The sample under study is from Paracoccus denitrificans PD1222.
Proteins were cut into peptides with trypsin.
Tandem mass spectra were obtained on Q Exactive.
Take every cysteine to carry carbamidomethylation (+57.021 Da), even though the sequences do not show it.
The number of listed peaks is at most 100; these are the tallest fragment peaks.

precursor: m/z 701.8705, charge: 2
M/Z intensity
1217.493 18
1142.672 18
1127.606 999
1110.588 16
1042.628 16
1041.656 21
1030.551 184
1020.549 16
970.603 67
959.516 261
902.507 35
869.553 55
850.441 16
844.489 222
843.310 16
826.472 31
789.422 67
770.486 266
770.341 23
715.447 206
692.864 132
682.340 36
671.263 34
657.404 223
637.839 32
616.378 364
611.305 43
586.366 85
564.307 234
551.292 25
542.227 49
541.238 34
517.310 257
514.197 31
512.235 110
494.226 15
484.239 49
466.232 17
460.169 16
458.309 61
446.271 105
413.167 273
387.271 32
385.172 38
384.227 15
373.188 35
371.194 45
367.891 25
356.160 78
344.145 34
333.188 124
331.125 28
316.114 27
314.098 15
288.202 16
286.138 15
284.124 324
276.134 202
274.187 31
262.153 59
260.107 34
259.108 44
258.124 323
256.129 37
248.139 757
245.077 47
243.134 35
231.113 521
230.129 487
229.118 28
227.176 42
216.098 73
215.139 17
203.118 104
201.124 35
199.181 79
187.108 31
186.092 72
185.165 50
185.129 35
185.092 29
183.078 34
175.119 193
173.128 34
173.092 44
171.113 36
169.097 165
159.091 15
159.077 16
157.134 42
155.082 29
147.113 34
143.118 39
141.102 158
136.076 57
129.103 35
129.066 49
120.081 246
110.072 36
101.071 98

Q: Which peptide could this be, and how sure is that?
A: QFPADEVVALASR
Match probability: 99%

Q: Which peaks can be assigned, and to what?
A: 101.071 -> a1, 120.081 -> Imm-F, 141.102 -> int. PA-CO, 143.118 -> int. VA-CO, 157.134 -> int. AL-CO, 159.077 -> int. AS, 169.097 -> int. PA, 171.113 -> int. VA, 175.119 -> y1, 185.129 -> int. AL, 201.124 -> int. EV-CO, 229.118 -> int. EV, 245.077 -> int. DE, 248.139 -> a2, 258.124 -> b2-H2O, 259.108 -> b2-NH3, 262.153 -> y2, 276.134 -> b2, 284.124 -> int. PAD, 316.114 -> int. ADE, 333.188 -> y3, 344.145 -> int. DEV, 356.160 -> b3-NH3, 373.188 -> b3, 413.167 -> int. PADE, 446.271 -> y4, 512.235 -> int. PADEV, 517.310 -> y5, 541.238 -> b5-H2O, 542.227 -> b5-NH3, 564.307 -> y11²⁺, 611.305 -> int. PADEVV, 616.378 -> y6, 637.839 -> y12²⁺, 671.263 -> b6-NH3, 692.864 -> p-H2O²⁺, 715.447 -> y7, 770.341 -> b7-NH3, 826.472 -> y8-H2O, 844.489 -> y8, 959.516 -> y9, 1030.551 -> y10, 1110.588 -> y11-NH3, 1127.606 -> y11

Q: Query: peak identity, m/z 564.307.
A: You are looking at y11²⁺ at m/z 564.307, which corresponds to the last 11 residues (PADEVVALASR), charge 2+.